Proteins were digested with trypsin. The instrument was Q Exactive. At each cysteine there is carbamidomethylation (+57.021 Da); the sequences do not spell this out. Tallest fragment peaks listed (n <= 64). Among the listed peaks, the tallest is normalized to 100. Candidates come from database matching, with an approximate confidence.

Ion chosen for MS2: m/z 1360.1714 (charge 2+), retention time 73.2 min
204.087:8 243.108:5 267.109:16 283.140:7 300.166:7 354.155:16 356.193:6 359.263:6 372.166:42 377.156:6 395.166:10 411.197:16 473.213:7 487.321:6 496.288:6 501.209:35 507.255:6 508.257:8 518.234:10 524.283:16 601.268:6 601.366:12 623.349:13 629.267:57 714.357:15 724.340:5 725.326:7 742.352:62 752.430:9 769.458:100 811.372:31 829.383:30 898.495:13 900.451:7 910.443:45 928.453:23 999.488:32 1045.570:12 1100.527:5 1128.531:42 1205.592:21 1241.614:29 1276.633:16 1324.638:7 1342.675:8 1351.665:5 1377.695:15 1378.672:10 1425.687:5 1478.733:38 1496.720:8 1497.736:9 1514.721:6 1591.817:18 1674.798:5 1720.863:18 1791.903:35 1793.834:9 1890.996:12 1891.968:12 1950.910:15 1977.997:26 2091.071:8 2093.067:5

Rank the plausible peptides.
AYHEQLSVAEITTACFEPANQLVK - 99%

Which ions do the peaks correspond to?
769.458 y7
742.352 b6
629.267 b5
910.443 b8-H2O
372.166 b3
1128.531 b10
1478.733 y13
1791.903 y16
501.209 b4
999.488 b9
811.372 b7-H2O
829.383 b7
1241.614 b11
1977.997 y18
928.453 b8
1205.592 y10
1591.817 y14
1720.863 y15
267.109 int HE
354.155 b3-H2O
1276.633 y11
411.197 int PANQ
524.283 int PANQL
1377.695 y12
714.357 a6
1950.910 b17
898.495 y8
623.349 int PANQLV
1045.570 y9
601.366 y5
395.166 int HEQ
752.430 y7-NH3
1497.736 b14-NH3
1342.675 b12
1496.720 b14-H2O
2091.071 y19
283.140 int PAN
900.451 a8
473.213 a4
1324.638 y23 2+
725.326 b6-NH3
356.193 int NQL
377.156 int HEQ-H2O
359.263 y3
487.321 y4
724.340 b6-H2O
243.108 int NQ
1351.665 p-NH3 2+
1425.687 b13-H2O
1674.798 b15

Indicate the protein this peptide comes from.
Tubulin alpha chain (DPMN_058801, A0A9D4C2S2), residues 281 to 304.

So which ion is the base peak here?
Assignment for m/z 769.458: y7, i.e. the last 7 residues (PANQLVK), charge 1+.

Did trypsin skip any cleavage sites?
The peptide contains none.

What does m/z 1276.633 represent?
mz=1276.633; ion=y11; description=the last 11 residues (ACFEPANQLVK), charge 1+